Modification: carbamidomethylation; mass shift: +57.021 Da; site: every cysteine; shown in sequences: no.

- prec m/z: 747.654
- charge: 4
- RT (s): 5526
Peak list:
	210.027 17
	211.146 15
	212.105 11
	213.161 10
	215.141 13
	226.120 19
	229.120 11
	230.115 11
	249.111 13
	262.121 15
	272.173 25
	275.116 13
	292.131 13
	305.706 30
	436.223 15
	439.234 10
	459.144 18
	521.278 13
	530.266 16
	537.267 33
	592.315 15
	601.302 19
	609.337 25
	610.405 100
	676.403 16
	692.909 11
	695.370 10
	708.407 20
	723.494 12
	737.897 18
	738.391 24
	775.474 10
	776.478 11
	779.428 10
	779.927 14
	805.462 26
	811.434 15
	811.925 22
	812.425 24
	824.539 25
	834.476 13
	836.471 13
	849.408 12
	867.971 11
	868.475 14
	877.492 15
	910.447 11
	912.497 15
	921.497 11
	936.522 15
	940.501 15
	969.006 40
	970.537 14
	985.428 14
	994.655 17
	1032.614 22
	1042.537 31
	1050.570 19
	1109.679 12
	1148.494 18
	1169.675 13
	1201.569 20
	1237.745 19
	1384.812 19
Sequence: VGGPNLAVIDNPSSGPQFGADGLTIPLKPR 90%
Mods: none; Elemental formula: C133H215N37O41; Theoretical neutral mass: 2986.5876 Da; Share of listed intensity explained: 40%; Bonds covered: 14 of 29; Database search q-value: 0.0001; Protein match: Uncharacterized protein (CHLRE_10g446500v5, A8HZ83); Position in protein: 201-230; Neutral mass: 2986.587 Da; Order not fixed by the main ion series: V1-A7, I9-D10, P12-S13, S14-G15, P16-Q17, G19-A20, G22-L23, P26-K28, P29-R30
Peak identities: y(5) (610.405) | y(5) 2+ (305.706) | y(15) 2+ (805.462) | b(7) (609.337) | y(2) (272.173) | y(7) (824.539) | b(8) (708.407) | b(11) (1050.570) | y(12) (1237.745) | y(13) (1384.812) | y(9) (994.655) | y(18)-NH3 2+ (912.497) | b(10) (936.522) | b(7)-NH3 (592.315) | y(17) 2+ (877.492) | y(17)-H2O 2+ (868.475) | b(6)-NH3 (521.278) | y(6) (723.494) | y(10) (1109.679) | y(13) 2+ (692.909) | int. GGP (212.105)

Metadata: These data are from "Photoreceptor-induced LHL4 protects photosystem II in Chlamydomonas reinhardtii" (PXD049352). The sample was sourced from Chlamydomonas reinhardtii. The digest was prepared with trypsin. The instrument was Orbitrap Exploris 480.